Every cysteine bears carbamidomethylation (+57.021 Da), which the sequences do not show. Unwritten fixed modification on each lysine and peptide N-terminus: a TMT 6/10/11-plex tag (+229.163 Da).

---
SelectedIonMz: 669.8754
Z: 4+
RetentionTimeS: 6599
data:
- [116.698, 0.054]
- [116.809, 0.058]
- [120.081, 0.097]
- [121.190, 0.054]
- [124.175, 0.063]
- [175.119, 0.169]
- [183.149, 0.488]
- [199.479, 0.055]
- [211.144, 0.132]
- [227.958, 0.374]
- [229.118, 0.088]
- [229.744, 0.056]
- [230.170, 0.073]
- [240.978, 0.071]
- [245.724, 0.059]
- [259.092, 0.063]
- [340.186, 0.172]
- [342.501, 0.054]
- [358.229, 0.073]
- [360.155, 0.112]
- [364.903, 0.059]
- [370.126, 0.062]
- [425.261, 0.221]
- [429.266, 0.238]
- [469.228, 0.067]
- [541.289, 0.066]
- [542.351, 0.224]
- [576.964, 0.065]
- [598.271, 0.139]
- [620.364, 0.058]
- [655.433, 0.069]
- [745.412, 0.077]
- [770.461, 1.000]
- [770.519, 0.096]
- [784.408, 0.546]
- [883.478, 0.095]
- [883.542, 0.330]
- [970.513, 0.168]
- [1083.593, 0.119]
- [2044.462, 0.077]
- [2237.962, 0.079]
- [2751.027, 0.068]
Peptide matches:
1. QALLDLIPIEEELSVPFDLHR 99%
PTMs: only the fixed ones
Molecular formula: C120[13C]4H199N28[15N]O36
Error: -0.5 ppm
Bonds covered: 12 of 20
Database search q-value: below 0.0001
Species: Drosophila melanogaster
Marked peaks: immonium F 120.08, y1 175.12, int IP-CO 183.15, int IP 211.14, int LD 229.12, intact tag 230.17, int EE 259.09, int PIE 340.19, b1 358.23, int PFD 360.16, y3 425.26, b2 429.27, int PIEE 469.23, b3 542.35, int PIEEE 598.27, b4 655.43, b5 770.46, y6 784.41, y7 883.48, b6 883.54, y8 970.51, y9 1083.59

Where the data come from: The sample comes from Drosophila melanogaster. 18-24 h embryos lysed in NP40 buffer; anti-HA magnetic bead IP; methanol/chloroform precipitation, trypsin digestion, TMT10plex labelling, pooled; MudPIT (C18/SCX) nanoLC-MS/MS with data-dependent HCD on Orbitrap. The sample: material: embryos; time: 18-24 h after egg laying; extract: anti-HA immunoprecipitation; mixed conditions: BRWD3-HA IP and Oregon-R control IP, 3 replicates each. The peptides come from proteins digested with trypsin. Peptides were fragmented with HCD and the spectra were recorded on Orbitrap Fusion.